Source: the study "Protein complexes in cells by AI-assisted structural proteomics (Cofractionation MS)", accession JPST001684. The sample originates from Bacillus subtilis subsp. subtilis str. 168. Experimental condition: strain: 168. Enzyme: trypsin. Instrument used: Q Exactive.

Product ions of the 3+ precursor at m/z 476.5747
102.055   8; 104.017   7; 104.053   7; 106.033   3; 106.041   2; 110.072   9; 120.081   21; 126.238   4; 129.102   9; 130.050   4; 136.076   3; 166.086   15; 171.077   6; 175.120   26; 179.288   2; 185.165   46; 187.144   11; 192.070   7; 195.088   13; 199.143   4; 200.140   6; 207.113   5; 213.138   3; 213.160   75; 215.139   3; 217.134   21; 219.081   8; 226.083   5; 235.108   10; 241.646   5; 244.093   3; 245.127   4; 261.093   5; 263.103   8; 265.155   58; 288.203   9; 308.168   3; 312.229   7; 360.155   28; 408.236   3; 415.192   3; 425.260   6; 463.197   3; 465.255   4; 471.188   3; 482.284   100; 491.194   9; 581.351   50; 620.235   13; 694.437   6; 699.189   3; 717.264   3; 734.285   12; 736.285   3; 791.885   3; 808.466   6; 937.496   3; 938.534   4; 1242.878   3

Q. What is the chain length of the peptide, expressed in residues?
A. 12 residues long.

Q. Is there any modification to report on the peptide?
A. No modifications to list.

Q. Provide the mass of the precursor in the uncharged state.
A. Applying (m/z − 1.00728) × 3 yields 1426.702 Da.

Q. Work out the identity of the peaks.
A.
y1 +R: 175.120
y2 +I: 288.203
y3 +H: 425.260
y3^2: 213.138
y4 +G: 482.284
y4^2: 241.646
y5 +V: 581.351
y6 +L: 694.437
y7 +N: 808.466
b2 +PF: 245.127
b3 +D: 360.155
b4 +M: 491.194
b5 +E: 620.235
b6 +N: 734.285
y3-NH3: 408.236
y4-NH3: 465.255
b6-NH3: 717.264
a2: 217.134
a4: 463.197
LV-CO internal: 185.165
GH internal: 195.088
LV internal: 213.160
EN-H2O internal: 226.083
FD-CO internal: 235.108
EN internal: 244.093
FD internal: 263.103
imm E: 102.055
imm M: 104.053
imm H: 110.072
imm F: 120.081

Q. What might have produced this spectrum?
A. PFDMENLVGHIR (near certain)